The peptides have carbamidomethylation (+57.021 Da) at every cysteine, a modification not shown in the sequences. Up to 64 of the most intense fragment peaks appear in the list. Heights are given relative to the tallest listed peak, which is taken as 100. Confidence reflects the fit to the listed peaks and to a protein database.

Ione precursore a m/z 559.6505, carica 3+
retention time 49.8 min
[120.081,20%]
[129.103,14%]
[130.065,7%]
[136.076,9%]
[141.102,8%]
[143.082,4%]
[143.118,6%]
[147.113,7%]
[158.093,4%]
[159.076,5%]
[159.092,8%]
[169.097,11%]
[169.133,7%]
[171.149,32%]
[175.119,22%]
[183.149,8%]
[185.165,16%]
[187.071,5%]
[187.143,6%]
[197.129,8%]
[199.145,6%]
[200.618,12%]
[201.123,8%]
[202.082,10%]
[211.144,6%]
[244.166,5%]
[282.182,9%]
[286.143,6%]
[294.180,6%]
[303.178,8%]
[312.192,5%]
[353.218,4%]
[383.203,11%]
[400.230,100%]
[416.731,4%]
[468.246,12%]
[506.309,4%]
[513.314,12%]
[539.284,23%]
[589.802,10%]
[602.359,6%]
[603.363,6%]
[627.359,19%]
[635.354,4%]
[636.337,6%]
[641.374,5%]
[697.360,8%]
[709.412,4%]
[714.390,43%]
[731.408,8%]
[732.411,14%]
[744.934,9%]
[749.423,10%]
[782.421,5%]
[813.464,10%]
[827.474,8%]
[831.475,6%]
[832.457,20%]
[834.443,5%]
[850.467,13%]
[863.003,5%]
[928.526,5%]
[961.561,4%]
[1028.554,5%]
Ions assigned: [(175.12, "y1"), (303.18, "y3"), (400.23, "y4"), (200.62, "y4^2"), (513.31, "y5"), (627.36, "y6"), (714.39, "y7"), (827.47, "y8"), (928.53, "y9"), (169.10, "b2"), (282.18, "b3"), (353.22, "b4"), (539.28, "b6"), (636.34, "b7"), (749.42, "b8"), (850.47, "b9"), (158.09, "y1-17"), (383.20, "y4-17"), (697.36, "y7-17"), (731.41, "b8-18"), (832.46, "b9-18"), (141.10, "a2"), (159.08, "int GE-28"), (183.15, "int PL-28"), (187.07, "int GE"), (201.12, "int IS"), (202.08, "int SN"), (211.14, "int PL"), (294.18, "int PLT-18"), (312.19, "int PLT"), (468.25, "int PLAGE")]
Proposed peptide: APLAGEPLTISNIPAGR
Confidence: almost certain
Other candidates: none close
PTMs: none
Calculated monoisotopic mass: 1675.9257 Da
Mass error: +2.4 ppm
Bond coverage: 13 of 16
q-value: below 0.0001
Source protein: Chorismate mutase domain-containing protein (FRAAL6068, Q0RCY2)
Protein's organism: Frankia alni

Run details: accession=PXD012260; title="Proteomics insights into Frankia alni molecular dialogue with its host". Taxonomy: Frankia alni ACN14a. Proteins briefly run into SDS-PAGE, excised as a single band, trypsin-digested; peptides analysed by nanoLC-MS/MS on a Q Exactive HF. Conditions of this sample: strain: ACN14a. Peptides were generated by digestion with trypsin.